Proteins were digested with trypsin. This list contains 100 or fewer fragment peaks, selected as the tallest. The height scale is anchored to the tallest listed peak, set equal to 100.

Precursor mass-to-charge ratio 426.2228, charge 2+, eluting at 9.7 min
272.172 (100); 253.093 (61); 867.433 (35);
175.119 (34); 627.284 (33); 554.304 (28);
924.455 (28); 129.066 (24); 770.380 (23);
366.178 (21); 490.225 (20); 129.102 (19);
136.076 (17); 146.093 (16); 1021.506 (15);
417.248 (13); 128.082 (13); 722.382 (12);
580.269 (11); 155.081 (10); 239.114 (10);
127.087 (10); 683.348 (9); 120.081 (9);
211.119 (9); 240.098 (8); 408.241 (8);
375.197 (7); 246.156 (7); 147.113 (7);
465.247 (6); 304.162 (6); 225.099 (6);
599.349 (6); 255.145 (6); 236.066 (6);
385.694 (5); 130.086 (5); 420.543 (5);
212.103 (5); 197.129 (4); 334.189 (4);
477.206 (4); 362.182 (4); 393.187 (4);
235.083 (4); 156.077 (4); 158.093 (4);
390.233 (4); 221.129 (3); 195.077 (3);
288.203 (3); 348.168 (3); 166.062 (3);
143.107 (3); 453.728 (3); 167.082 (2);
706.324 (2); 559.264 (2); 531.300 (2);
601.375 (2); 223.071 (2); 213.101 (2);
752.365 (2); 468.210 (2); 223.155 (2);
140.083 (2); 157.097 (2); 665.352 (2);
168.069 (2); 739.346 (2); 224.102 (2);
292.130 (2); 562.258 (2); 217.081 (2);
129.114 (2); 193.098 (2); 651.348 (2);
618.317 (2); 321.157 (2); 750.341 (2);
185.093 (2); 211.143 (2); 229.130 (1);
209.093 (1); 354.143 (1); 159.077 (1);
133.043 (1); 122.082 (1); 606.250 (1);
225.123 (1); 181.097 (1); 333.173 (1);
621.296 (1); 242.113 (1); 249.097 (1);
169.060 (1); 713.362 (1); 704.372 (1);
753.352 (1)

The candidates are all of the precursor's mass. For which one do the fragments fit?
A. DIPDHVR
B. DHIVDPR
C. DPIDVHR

Choose B, DHIVDPR.

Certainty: 0.95
Explained peaks: imm. R = 129.114, y1-17 = 158.093, y1 = 175.119, a2 = 225.099, b2-18 = 235.083, b2 = 253.093, y2-17 = 255.145, y2 = 272.172, b3-18 = 348.168, b3 = 366.178, b4 = 465.247, b5-18 = 562.258, b5 = 580.269, y5 = 599.349
Another precursor seems to contribute: QQPGPSEHIER/3 at m/z 426.55, with y2 = 304.162, y3 = 417.248, y4 = 554.304, y5 = 683.348, y6 = 770.380, y7 = 867.433, y8 = 924.455, y9 = 1021.506